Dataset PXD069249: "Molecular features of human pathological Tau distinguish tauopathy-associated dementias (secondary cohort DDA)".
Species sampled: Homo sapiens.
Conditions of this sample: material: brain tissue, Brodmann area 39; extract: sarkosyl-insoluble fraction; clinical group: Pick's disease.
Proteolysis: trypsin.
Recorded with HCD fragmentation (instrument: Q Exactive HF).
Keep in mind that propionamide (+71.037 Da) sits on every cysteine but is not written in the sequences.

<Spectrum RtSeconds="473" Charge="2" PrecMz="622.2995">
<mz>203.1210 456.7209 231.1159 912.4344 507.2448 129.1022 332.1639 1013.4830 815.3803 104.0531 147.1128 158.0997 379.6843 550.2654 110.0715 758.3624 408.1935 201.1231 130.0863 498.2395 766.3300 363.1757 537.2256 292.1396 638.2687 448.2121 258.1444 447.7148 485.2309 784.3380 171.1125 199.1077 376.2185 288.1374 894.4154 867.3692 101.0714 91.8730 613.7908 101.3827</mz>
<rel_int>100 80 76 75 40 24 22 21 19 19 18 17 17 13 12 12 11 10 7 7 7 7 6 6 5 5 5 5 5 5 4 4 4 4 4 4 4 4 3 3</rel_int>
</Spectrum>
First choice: MVTPGHACTQK - 99%
Calculated mass: 1242.5849 Da
Mass error: -0.4 ppm
Explained intensity: 92%
Bond coverage: 7 of 10
From protein: Fructose-bisphosphate aldolase A (ALDOA, P04075)
Species: Homo sapiens
Observed mass: 1242.584 Da
Order not fixed by the main ion series: M1-V2, H6-A7, T9-Q10
Annotated peaks:
147.1128  y1
376.2185  y3
550.2654  y4
758.3624  y6
379.6843  y6^2
815.3803  y7
408.1935  y7^2
912.4344  y8
456.7209  y8^2
1013.4830  y9
507.2448  y9^2
231.1159  b2
332.1639  b3
129.1022  y1-H2O
130.0863  y1-NH3
258.1444  y2-NH3
447.7148  y8-H2O^2
448.2121  y8-NH3^2
498.2395  y9-H2O^2
203.1210  a2
613.7908  precursor-NH3^2
171.1125  internal-TP-CO
199.1077  internal-TP
201.1231  internal-VT
292.1396  internal-PGH
363.1757  internal-PGHA
537.2256  internal-PGHAC
638.2687  internal-PGHACT
101.0714  Q immonium
104.0531  M immonium
110.0715  H immonium